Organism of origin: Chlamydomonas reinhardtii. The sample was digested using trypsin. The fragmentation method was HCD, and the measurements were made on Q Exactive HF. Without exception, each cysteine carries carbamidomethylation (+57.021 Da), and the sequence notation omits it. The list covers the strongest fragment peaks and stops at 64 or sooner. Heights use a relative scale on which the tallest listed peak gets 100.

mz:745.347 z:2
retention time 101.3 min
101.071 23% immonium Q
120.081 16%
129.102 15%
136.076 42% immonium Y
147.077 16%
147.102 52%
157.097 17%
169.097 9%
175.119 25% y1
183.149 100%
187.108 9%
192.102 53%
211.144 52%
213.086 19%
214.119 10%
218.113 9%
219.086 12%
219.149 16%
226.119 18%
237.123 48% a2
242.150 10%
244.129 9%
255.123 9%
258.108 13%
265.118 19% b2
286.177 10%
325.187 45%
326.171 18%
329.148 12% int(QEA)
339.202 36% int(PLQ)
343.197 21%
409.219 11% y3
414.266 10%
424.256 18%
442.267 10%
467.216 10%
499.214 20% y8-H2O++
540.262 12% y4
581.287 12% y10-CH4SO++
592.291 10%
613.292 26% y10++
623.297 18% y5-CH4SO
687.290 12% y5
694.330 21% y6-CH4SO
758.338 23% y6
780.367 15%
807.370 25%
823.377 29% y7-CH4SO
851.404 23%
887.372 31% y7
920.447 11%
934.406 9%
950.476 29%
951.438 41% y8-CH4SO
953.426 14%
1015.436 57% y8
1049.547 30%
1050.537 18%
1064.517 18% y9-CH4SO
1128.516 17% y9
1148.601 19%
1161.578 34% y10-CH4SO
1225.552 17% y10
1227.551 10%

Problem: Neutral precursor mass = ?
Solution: The expression (m/z − 1.00728) × 2 evaluates to 1488.679 Da.

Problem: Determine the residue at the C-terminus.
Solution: R = arginine.

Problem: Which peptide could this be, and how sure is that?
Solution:
#1 YTPLQEAM[Oxidation]MYAR 95%
#2 YTPLQEAMM[Oxidation]YAR 5%
Another precursor seems to contribute: GVSVVVVATSSADATK, 2+, precursor 745.91. Ions: b2 157.097, b3 244.129, b4 343.197, b5 442.267, y6 592.291, y9 851.404, y10 950.476, y11 1049.547